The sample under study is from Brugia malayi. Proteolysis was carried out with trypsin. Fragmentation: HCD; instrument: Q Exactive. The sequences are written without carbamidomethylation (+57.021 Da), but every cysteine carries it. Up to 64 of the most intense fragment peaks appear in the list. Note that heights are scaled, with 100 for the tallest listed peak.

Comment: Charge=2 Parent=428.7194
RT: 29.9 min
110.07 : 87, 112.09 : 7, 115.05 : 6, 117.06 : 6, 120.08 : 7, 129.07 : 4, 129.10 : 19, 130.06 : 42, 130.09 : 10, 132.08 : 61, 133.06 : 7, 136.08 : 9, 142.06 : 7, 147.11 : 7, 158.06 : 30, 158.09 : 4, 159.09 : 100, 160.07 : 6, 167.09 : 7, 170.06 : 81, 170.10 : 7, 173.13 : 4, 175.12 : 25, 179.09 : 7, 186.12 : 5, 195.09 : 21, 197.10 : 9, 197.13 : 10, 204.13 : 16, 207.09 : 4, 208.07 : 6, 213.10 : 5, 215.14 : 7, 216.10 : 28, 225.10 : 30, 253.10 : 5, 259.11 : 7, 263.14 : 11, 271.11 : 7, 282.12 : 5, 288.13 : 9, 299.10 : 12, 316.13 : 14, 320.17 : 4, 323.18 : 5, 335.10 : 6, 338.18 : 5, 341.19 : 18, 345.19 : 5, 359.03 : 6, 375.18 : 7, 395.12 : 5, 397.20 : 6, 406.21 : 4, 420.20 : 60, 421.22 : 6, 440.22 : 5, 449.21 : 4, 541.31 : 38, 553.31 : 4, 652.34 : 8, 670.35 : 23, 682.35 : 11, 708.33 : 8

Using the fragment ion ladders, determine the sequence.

The 2+ precursor at m/z 428.7194 corresponds to a neutral mass of 855.424 Da.

y ladder as read from the C-terminus, with water plus a proton (19.018) as the base:
y1 147.11: +128.09 = K
y2 204.13: +57.02 = G
y3 341.19: +137.06 = H
y5 541.31: +200.12 = a gap that could be L/I + S, or T + V
y6 670.35: +129.04 = E
Mass difference, last y ion to MH+: 186.08 = W

The steps fix WE<200.12>HGK, where a mass stands for residues that they leave open.

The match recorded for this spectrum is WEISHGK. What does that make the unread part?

IS weighs 200.116, for the gap of 200.12.
Peptide mass: 855.424 Da (calculated).

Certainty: confident, 98%
Assignments: y1 = 147.11, y2 = 204.13, y3 = 341.19, y5 = 541.31, y6 = 670.35, b2 = 316.13, y1-H2O = 129.10, y1-NH3 = 130.09, y2-H2O = 186.12, y3-H2O = 323.18, y6-H2O = 652.34, a2 = 288.13, parent-NH3^2 = 420.20, internal-SHG = 282.12, internal-ISH-H2O = 320.17, internal-ISH = 338.18, imm. H = 110.07, imm. W = 159.09